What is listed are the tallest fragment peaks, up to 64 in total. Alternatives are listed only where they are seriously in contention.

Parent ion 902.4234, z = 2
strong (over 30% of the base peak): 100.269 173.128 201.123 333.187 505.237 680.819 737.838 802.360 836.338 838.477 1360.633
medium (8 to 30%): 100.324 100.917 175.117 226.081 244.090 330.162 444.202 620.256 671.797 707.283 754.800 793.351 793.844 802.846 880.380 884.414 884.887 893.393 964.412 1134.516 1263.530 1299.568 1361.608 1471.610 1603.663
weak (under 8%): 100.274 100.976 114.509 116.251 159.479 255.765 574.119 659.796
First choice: TVENPEGLKESN[Deamidated]GDGTR [99%]
Modifications: deamidation on N12; Elemental formula: C72H118N22O32; Precursor error: +2.2 ppm; Share of listed intensity explained: 66%; Cleavages seen: 10 of 16
Explained peaks:
- y13²⁺, 680.819
- y13, 1360.633
- y15²⁺, 802.360
- a2, 173.128
- y14²⁺, 737.838
- y3, 333.187
- y5, 505.237
- b2, 201.123
- y8, 836.338
- y7, 707.283
- y11, 1134.516
- int. EN, 244.090
- y15-H2O²⁺, 793.351
- b3, 330.162
- y6, 620.256
- y1, 175.117
- b4, 444.202
- y15-NH3²⁺, 793.844
- int. EN-H2O, 226.081

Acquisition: The sample was sourced from Marchantia polymorpha. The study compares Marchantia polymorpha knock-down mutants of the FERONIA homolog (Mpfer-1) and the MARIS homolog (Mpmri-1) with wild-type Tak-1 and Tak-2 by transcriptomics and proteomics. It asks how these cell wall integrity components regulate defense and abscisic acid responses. Sample details: run type: fraction series; material: thallus with rhizoids; pooled conditions: Tak-1, Tak-2, Mpfer-1, Mpmri-1; extract: strong cation exchange fractionation; fraction: SCX fraction 5. Cleavage enzyme: trypsin. Setup: Q Exactive Plus, HCD.